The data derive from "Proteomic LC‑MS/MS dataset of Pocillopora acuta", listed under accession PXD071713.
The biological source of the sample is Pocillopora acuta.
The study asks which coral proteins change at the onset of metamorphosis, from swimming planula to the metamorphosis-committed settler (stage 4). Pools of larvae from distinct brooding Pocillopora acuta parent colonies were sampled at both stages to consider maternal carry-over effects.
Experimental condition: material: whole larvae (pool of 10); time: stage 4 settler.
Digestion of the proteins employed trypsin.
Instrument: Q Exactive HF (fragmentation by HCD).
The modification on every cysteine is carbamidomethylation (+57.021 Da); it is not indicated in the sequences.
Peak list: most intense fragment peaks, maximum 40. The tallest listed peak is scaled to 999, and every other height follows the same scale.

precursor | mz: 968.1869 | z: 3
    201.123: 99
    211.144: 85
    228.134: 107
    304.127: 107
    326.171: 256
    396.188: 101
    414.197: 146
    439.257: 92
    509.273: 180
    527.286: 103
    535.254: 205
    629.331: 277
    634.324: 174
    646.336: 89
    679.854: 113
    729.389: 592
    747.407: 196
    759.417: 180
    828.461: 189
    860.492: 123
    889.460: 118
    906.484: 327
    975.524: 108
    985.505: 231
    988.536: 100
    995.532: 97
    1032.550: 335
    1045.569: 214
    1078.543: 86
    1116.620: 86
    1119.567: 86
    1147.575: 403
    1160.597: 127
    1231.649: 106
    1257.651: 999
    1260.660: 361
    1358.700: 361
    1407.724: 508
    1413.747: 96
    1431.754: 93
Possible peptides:
* GKGAGQFIFPIDLSITPDGQILVCEVK (0.99)
Modified residues: only the fixed ones | Theoretical neutral mass: 2901.5310 Da | Mass error: +2.7 ppm | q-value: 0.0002
Ion assignments: {"LS internal": 201.12, "PI internal": 211.14, "PID internal": 326.17, "PIDL internal": 439.26, "y4": 535.25, "y11++": 629.33, "y5": 634.32, "b7": 646.34, "y12++": 679.85, "y6": 747.41, "b8": 759.42, "y7": 860.49, "b9-NH3": 889.46, "b9": 906.48, "y9": 1045.57, "b11": 1116.62, "y10": 1160.60, "b12": 1231.65, "y11": 1257.65, "y12": 1358.70, "b14-H2O": 1413.75, "b14": 1431.75}
Probably co-isolated: EGINIFLDGFVPTENLR [z=2] - b4 414.20, b5 527.29, y6 729.39, y7 828.46, y8 975.52, y9 1032.55, y10 1147.58, y11 1260.66, y12 1407.72